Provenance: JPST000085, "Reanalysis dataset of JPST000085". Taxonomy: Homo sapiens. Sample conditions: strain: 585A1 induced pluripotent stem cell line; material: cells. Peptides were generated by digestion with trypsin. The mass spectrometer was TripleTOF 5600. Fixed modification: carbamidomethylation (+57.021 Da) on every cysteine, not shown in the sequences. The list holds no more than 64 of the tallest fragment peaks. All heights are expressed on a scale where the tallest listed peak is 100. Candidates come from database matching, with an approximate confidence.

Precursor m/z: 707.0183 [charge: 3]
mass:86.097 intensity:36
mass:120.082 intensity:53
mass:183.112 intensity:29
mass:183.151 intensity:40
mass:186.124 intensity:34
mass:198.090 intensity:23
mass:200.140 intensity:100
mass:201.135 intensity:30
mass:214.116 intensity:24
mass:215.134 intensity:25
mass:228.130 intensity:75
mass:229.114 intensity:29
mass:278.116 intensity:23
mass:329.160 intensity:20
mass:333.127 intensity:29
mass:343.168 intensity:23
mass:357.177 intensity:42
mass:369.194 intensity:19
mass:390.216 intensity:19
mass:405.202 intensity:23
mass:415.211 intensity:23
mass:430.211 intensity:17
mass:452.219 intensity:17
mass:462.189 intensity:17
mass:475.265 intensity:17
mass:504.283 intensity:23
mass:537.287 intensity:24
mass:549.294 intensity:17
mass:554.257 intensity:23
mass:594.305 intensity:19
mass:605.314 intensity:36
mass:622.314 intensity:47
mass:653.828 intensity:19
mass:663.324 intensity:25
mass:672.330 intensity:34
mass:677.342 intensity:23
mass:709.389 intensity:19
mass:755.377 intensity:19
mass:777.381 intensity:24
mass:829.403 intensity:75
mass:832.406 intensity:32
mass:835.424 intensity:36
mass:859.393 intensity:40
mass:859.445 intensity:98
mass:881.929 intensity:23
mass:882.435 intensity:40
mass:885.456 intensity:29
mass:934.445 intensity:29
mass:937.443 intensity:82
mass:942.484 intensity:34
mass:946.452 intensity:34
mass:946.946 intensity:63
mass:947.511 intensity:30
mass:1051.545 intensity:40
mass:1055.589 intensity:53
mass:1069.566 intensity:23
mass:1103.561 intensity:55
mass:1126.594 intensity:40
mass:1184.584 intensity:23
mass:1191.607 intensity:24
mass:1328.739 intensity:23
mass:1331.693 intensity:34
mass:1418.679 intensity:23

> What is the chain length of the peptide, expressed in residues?
The peptide is 18 residues long.

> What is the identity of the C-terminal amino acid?
Lysine, i.e. K.

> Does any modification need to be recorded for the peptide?
The answer is no.

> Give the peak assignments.
86.097,immonium L/I
120.082,immonium F
200.140,a2
357.177,b3
405.202,y3
415.211,y7++
605.314,y5
829.403,y7
832.406,y14++
881.929,y15++
882.435,y15++ M+1
937.443,y16-H2O++
942.484,y8
946.452,y16++
946.946,y16++ M+1
1055.589,y9
1331.693,y11

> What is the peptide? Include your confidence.
1) NIEVMNSFELLSHTVEEK (prob. 99%)

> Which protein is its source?
COP9 signalosome complex subunit 6 (COPS6, Q7L5N1), residues 80 to 97.